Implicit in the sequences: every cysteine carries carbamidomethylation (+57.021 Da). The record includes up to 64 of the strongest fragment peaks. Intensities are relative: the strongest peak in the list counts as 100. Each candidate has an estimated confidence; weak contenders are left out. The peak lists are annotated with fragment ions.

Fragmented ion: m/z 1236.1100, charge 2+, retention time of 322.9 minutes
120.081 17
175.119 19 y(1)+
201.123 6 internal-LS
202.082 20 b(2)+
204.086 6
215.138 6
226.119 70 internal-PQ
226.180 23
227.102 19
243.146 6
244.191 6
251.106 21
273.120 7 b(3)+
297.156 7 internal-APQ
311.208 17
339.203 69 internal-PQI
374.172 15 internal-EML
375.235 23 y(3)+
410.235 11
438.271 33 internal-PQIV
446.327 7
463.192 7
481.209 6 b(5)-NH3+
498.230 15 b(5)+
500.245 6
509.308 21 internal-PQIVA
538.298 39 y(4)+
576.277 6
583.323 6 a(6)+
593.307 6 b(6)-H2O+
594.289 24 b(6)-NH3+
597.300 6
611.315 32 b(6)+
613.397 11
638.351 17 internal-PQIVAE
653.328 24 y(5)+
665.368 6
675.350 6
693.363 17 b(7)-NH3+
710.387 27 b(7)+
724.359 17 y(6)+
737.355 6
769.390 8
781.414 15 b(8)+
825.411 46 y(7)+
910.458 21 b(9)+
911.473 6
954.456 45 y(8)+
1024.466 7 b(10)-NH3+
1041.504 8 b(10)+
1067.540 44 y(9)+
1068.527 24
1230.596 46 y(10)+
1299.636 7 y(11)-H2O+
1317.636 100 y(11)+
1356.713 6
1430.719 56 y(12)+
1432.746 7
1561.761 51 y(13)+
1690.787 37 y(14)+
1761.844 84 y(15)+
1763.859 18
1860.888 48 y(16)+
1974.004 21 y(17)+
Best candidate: SNAPQIVAEMLSYLETADYSIR 99%
Chemical formula: C108H171N27O37S; Calculated mass: 2470.2050 Da; Cleavages seen: 18 of 21; From protein: AP-2 complex subunit alpha-2 (AP2A2, O94973); Order not fixed by the main ion series: S1-N2, P4-Q5, S20-I21

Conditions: Biological source: Homo sapiens. The sample: strain: RPE-1; material: cells; time: 8 h chase. For digestion, trypsin was used. Acquired with HCD fragmentation.